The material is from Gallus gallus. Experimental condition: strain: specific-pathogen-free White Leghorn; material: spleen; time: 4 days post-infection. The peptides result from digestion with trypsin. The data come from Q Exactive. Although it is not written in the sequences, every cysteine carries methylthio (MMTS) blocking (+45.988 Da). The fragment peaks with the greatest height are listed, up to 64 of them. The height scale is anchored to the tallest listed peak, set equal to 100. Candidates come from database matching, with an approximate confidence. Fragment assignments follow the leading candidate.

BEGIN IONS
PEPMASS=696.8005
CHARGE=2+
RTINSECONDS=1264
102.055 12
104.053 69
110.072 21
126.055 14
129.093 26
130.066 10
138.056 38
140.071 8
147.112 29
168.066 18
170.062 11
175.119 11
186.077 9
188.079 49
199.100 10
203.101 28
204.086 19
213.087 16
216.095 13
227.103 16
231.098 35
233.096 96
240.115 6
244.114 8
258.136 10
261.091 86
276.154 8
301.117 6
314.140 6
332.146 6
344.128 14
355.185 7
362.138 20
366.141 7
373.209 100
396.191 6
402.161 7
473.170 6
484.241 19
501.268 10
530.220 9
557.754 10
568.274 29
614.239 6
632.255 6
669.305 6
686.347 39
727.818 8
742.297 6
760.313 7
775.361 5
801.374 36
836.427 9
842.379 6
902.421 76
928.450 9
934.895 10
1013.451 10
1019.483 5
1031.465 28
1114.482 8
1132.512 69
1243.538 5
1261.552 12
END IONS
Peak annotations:
- y1 +K, 147.11
- y2 +E, 276.15
- y3 +P, 373.21
- y4 +Q, 501.27
- y6 +GQ, 686.35
- y7 +D, 801.37
- y8 +T, 902.42
- y9 +E, 1031.47
- y10 +T, 1132.51
- y11 +E, 1261.55
- b2 +ME, 261.09
- b3 +T, 362.14
- y4-NH3, 484.24
- y9-H2O, 1013.45
- y10-H2O++, 557.75
- y11-H2O, 1243.54
- b3-H2O, 344.13
- b4-H2O, 473.17
- a2, 233.10
- int(ET-CO), 203.10
- int(ET-H2O), 213.09
- int(PE), 227.10
- int(ET), 231.10
- int(TET), 332.15
- int(TDGQ), 402.16
- immonium E, 102.06
- immonium M, 104.05
Best candidate: METETDGQQPEK
Confidence: 99%
Modifications: none
Molecular formula: C55H89N15O25S
Theoretical neutral mass: 1391.5875 Da
Mass error: -0.7 ppm
Share of listed intensity explained: 66%
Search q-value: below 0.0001
Protein's organism: Gallus gallus